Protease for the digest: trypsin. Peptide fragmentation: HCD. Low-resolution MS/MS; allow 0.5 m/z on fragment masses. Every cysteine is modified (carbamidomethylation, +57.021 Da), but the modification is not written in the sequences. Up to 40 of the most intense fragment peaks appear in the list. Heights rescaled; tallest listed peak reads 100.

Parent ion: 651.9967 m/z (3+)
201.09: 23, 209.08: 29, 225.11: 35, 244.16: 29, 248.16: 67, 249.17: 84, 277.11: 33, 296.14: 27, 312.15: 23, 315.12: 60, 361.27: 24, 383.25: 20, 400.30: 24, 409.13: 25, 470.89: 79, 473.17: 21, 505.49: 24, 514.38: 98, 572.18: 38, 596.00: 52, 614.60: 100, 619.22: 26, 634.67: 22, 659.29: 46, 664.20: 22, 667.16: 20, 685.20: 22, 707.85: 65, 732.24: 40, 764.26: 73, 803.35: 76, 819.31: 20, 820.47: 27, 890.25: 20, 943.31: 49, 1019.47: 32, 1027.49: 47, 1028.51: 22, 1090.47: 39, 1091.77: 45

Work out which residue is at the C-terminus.
R, arginine.

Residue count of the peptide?
The peptide has 18 residues.

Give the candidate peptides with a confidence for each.
- AGADILSVHAEACPHLHR (0.99)

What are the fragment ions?
312.15 (y2), 659.29 (y5), 819.31 (y6), 1019.47 (y8), 1090.47 (y9), 614.60 (y10++), 664.20 (y11++), 764.26 (y13++), 820.47 (y14++), 315.12 (b4), 890.25 (y7 or b17++)

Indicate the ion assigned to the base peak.
Assignment for m/z 614.60: y10++, i.e. the last 10 residues (HAEACPHLHR), charge 2+.

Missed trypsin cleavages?
Zero missed sites.

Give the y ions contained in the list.
y2, y5, y6, y8, y9, y10, y11, y13 and y14.

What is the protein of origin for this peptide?
Ribulose-phosphate 3-epimerase (rpe, O34557), residues 81 to 98.